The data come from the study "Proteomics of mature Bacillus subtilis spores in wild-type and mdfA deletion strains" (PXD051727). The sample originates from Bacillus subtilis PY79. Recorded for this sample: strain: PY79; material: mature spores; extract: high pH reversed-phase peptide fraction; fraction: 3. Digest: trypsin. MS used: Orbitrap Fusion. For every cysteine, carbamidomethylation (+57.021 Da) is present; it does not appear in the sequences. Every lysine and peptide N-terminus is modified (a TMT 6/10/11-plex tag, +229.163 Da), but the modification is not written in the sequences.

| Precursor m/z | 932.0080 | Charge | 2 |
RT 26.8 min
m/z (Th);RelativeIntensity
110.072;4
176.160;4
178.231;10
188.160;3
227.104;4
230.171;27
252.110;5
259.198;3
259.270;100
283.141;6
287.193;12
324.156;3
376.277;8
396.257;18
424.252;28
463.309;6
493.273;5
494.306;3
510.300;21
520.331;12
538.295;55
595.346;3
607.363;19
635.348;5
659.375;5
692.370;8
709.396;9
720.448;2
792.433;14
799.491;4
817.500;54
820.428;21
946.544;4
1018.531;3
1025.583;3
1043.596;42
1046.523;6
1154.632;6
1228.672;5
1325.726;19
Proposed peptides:
* GHNPGQPEPLSGSK (0.99)
PTMs: only the fixed ones
Molecular formula: C75[13C]8H133N21[15N]2O25
Precursor error: -2.0 ppm
Matched intensity: 75%
Bond coverage: 13 of 13
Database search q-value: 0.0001
Taxon: Bacillus subtilis
Precursor neutral mass: 1862.001 Da
Stretches of unproven order: none
Interpreted peaks: y_1 376.277, y_2 463.309, y_3 520.331, y_4 607.363, y_5 720.448, y_6 817.500, y_7 946.544, y_8 1043.596, y_10 1228.672, y_11 1325.726, b_1 287.193, b_2 424.252, b_3 538.295, b_4 635.348, b_5 692.370, b_6 820.428, b_8 1046.523, y_6-H2O 799.491, y_8-H2O 1025.583, y_9-NH3 1154.632, a_1 259.198, a_2 396.257, a_3 510.300, a_6 792.433, a_8 1018.531, int PE 227.104, int HN 252.110, int PGQ 283.141, int PEP 324.156, H immonium 110.072, intact tag 230.171